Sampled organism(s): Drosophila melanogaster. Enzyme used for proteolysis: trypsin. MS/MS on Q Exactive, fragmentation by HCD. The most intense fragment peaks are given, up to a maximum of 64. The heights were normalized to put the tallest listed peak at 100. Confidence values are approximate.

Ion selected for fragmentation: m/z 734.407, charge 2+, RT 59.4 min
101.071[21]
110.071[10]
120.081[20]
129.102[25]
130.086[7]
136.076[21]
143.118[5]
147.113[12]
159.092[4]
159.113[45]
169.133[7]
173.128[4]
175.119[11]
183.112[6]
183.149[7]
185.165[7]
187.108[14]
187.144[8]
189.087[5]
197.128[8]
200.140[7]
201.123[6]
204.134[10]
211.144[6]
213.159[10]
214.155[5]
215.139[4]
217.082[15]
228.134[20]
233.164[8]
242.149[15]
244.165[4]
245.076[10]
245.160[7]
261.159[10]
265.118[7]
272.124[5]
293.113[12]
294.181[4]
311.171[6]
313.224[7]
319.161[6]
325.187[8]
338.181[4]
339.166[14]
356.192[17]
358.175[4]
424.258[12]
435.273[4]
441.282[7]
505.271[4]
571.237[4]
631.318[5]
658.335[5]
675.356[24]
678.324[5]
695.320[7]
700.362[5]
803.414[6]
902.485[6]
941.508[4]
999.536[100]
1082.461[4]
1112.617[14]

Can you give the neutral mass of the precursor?
Evaluating 2 × (m/z − 1.00728) gives 1466.799 Da.

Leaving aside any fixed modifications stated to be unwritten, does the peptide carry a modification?
The answer is no.

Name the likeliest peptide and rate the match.
GGIQLPVQPQAGFR (confidence 0.99)

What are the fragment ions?
y1: 175.12
y6: 675.36
y7: 803.41
y8: 902.49
y9: 999.54
y10: 1112.62
b3: 228.13
b4: 356.19
y6-17: 658.34
b4-18: 338.18
b4-17: 339.17
a3: 200.14
int(PVQ): 325.19
Imm-Q: 101.07
Imm-F: 120.08

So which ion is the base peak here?
m/z 999.536 is assigned as y9, that is, the last 9 residues (PVQPQAGFR), charge 1+.

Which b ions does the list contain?
b3 and b4.

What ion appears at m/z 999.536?
The annotation at m/z 999.536 is y9, which stands for the last 9 residues (PVQPQAGFR), charge 1+.